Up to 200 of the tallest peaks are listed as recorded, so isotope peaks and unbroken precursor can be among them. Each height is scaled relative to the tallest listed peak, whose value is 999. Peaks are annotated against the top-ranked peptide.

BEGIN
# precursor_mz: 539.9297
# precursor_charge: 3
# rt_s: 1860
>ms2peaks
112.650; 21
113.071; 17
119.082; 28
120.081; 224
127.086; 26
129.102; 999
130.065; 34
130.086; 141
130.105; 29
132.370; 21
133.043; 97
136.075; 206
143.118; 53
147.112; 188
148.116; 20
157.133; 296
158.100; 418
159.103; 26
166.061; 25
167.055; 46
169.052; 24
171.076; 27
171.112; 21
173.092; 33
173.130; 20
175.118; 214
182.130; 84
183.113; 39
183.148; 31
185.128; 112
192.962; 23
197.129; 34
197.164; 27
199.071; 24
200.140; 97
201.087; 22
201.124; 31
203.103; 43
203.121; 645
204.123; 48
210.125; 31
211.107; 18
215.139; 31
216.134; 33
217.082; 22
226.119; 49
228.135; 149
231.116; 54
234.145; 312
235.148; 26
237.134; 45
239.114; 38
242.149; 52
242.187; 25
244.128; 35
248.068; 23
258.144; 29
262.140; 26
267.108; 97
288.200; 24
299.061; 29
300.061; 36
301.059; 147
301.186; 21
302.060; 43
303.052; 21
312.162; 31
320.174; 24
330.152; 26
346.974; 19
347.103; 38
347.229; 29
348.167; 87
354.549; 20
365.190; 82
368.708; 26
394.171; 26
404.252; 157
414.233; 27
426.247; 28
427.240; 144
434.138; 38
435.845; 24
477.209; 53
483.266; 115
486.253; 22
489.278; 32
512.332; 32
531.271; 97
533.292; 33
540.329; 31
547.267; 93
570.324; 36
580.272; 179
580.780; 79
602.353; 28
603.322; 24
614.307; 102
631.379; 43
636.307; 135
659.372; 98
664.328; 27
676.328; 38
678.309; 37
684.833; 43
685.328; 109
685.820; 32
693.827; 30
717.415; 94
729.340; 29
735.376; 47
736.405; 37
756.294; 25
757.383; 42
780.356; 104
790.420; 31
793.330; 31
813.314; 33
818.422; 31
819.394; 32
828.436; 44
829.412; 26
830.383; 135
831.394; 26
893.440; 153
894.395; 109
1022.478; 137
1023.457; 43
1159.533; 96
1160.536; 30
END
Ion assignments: 147.112 [y(1) +K], 234.145 [y(2) +S], 347.229 [y(3) +I], 404.252 [y(4) +G], 533.292 [y(5) +E], 780.356 [y(7) +SC(cam)], 893.440 [y(8) +L], 1022.478 [y(9) +E], 1159.533 [y(10) +H], 580.272 [y(10)^2], 693.827 [y(12)^2 +QV], 231.116 [b(2) +MV], 129.102 [y(1)-18], 130.086 [y(1)-17], 216.134 [y(2)-18], 258.144 [y(5)-18^2], 684.833 [y(12)-18^2], 685.328 [y(12)-17^2], 203.121 [a(2)], 347.103 [internal-C(cam)EG], 365.190 [internal-QVH], 133.043 [imm. C(cam)], 130.105 [y(1)-18 13C], 148.116 [y(1) 13C], 204.123 [a(2) 13C], 235.148 [y(2) 13C], 1160.536 [y(10) 13C]
Peptide: MVQVHELSC(cam)EGISK at M+1
ID confidence: good, 90%
Share of listed intensity explained: 40%; Source protein: Protein transport protein Sec23B (SEC23B, Q15437); Species: Homo sapiens; Observed mass: 1616.767 Da (M+1 peak)

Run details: Origin (species): Homo sapiens. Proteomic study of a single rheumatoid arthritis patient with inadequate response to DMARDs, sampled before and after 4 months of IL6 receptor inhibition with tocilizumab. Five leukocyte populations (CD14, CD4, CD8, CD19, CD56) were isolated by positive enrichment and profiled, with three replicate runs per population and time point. Sample details: clinical group: rheumatoid arthritis; material: CD19+ B cells; treatment: tocilizumab; time: 4 months; method: LC-MS/MS Q Exactive. Digestion was done with trypsin. Fragmentation by HCD.